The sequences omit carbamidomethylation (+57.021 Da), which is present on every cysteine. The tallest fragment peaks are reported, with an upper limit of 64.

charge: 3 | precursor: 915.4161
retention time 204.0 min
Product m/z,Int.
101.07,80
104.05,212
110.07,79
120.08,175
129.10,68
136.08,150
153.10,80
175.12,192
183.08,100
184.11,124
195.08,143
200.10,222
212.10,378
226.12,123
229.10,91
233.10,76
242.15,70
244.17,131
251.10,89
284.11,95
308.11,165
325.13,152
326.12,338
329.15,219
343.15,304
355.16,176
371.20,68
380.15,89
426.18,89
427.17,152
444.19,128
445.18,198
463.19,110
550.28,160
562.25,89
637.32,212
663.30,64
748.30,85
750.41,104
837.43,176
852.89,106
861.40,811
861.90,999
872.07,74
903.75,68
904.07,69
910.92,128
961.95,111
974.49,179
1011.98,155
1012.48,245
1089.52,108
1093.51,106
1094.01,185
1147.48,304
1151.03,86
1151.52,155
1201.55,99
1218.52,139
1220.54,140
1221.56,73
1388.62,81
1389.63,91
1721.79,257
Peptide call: NPMTN[+0.9840]YTTVPQEFMDHSISPFMR
Posterior probability: 0.98
Also possible: n/a
Elemental formula: C120H178N30O38S3 | Calculated mass: 2743.2080 Da | Precursor error: +6.7 ppm | Share of listed intensity explained: 72% | Cleavages seen: 13 of 22 | Species: Homo sapiens | Observed mass: 2743.226 Da
Identified fragments:
175.12,y1
550.28,y4
637.32,y5
750.41,y6
837.43,y7
974.49,y8
1089.52,y9
1721.79,y14
861.40,y14^2+
1011.98,y17^2+
1093.51,y18^2+
1151.03,y19^2+
1201.55,y20^2+
212.10,b2
343.15,b3
444.19,b4
195.08,b2-NH3
325.13,b3-H2O
326.12,b3-NH3
426.18,b4-H2O
427.17,b4-NH3
184.11,a2
226.12,internal-PQ
229.10,internal-PM
233.10,internal-MT
355.16,internal-PQE
380.15,internal-TN[+0.9840]Y
445.18,internal-PMTN[+0.9840]
748.30,internal-PQEFMD
101.07,imm Q
104.05,imm M
110.07,imm H
120.08,imm F
136.08,imm Y
861.90,y14^2+ iso1
1012.48,y17^2+ iso1
1094.01,y18^2+ iso1
1151.52,y19^2+ iso1

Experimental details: Derived from Homo sapiens. Sample conditions: method: Q Exactive, LC-MS/MS. The digestion used trypsin. Frag. method: HCD.